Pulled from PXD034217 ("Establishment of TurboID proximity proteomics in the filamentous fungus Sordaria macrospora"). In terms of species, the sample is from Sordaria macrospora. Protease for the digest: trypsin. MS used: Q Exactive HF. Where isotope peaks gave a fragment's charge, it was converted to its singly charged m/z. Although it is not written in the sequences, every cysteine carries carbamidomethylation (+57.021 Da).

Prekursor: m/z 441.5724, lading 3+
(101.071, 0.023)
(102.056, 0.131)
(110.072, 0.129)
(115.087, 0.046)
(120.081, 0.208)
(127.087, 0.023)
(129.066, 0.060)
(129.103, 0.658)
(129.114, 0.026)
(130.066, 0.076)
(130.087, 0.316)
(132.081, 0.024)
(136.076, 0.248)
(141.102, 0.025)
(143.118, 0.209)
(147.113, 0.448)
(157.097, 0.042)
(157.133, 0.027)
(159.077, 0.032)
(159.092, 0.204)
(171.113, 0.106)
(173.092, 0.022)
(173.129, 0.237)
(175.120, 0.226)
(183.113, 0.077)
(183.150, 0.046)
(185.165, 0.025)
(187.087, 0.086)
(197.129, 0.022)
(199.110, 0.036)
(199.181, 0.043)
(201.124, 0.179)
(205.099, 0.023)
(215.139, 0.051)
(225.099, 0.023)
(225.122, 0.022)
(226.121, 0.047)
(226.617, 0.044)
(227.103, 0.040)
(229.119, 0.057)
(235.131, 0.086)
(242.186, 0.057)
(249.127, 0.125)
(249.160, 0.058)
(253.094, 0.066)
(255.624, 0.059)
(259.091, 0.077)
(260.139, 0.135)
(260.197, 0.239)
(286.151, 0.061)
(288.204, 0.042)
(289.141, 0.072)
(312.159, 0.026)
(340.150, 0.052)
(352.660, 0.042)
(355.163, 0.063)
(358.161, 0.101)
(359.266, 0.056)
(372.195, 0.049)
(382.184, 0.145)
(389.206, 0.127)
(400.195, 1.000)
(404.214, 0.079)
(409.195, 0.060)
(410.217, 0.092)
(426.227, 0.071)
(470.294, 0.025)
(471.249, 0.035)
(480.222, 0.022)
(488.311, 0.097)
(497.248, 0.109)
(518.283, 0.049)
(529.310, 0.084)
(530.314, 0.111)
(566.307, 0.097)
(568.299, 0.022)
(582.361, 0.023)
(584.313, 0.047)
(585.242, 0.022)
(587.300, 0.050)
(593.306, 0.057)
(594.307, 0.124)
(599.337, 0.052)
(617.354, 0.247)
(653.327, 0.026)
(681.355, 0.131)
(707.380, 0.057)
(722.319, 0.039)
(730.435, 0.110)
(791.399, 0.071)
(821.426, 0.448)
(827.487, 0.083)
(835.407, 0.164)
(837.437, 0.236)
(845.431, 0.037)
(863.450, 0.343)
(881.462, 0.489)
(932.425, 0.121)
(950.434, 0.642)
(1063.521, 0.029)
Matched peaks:
mz,ion
147.11,y1
260.20,y2
488.31,y4
253.09,b2
409.20,b3
205.10,b3^2
722.32,b6
835.41,b7
950.43,b8
1063.52,b9
129.10,y1-H2O
130.09,y1-NH3
242.19,y2-H2O
470.29,y4-H2O
352.66,b6-H2O^2
932.43,b8-H2O
225.10,a2
102.06,immonium E
110.07,immonium H
129.11,immonium R
Peptide matches:
  DHREPSLDIIK	0.99
Modified residues: none
Chemical formula: C57H95N17O19
Theoretical neutral mass: 1321.6990 Da
Error: -2.8 ppm
Matched intensity: 28%
Cleavages seen: 7 of 10
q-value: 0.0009
Protein's organism: Sordaria macrospora
Precursor neutral mass: 1321.695 Da
Specificity: one end was not made by the enzyme